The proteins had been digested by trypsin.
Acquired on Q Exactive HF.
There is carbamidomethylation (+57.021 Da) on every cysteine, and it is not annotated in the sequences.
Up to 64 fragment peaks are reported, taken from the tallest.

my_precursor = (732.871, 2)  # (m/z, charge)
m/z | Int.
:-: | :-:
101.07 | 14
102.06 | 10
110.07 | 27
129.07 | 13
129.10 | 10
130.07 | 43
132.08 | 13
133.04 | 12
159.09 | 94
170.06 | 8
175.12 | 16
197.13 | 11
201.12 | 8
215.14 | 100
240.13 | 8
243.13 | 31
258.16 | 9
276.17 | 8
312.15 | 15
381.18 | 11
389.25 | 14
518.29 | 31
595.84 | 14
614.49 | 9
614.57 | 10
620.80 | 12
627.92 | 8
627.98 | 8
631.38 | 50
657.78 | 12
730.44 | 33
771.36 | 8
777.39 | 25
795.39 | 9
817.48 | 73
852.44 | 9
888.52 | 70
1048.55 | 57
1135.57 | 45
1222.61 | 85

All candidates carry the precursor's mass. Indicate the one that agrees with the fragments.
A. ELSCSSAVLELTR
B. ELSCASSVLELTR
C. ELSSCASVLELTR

Best fit: C
The matched b and y ions number 10 for A, 10 for B and 12 for C.

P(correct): 99%
Assignments: {"a2": 215.14, "y11": 1222.61, "y7": 817.48, "y8": 888.52, "y9": 1048.55, "y5": 631.38, "y10": 1135.57, "y6": 730.44, "b2": 243.13, "y4": 518.29, "y1": 175.12, "b3-H2O": 312.15, "y3": 389.25, "imm(C(cam))": 133.04, "a1": 102.06, "y2-H2O": 258.16, "y2": 276.17, "internal LS": 201.12}